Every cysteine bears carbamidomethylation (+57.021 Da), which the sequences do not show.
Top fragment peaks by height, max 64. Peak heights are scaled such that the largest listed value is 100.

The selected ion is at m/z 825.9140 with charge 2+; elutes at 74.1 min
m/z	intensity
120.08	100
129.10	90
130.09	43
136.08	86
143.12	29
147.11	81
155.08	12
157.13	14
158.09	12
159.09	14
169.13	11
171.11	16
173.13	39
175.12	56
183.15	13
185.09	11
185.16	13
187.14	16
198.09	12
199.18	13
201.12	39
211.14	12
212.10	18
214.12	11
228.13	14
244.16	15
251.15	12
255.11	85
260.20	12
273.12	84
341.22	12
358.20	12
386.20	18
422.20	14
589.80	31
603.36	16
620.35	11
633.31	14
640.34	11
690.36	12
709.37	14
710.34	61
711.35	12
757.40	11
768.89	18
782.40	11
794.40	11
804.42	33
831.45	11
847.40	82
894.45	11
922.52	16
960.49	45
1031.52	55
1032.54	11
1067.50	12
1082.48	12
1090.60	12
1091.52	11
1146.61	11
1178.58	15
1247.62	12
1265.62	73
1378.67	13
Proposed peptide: (+43.01)-ATGISFAIHGNFSGTK
Estimated probability: 0.99
Alternative assignments: -
Monoisotopic mass: 1649.8162 Da; Error: -1.6 ppm; Backbone bonds with an ion: 9 of 15; Protein match: Splicing factor 3B subunit 3 (SF3B3, Q15393); Observed mass: 1649.813 Da; Residues whose order the peaks leave open: T2-G3, G10-T15
Annotation: [(147.11, "y1"), (710.34, "y7"), (847.40, "y8"), (960.49, "y9"), (1031.52, "y10"), (1178.58, "y11"), (589.80, "y11^2+"), (1265.62, "y12"), (633.31, "y12^2+"), (768.89, "y15^2+"), (273.12, "b3"), (386.20, "b4"), (804.42, "b8"), (129.10, "y1-H2O"), (130.09, "y1-NH3"), (1247.62, "y12-H2O"), (198.09, "b2-H2O"), (255.11, "b3-H2O"), (358.20, "a4"), (143.12, "int(GI-CO)"), (171.11, "int(GI)"), (173.13, "int(IS-CO)"), (201.12, "int(IS)"), (251.15, "int(IH)"), (120.08, "Imm-F")]

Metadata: The sample is from Homo sapiens. Conditions of this sample: run type: fraction series; strain: HEK293; material: cells; dose: 1 mg peptide; fraction: 06. Protease: trypsin. Note that fragmentation was by HCD.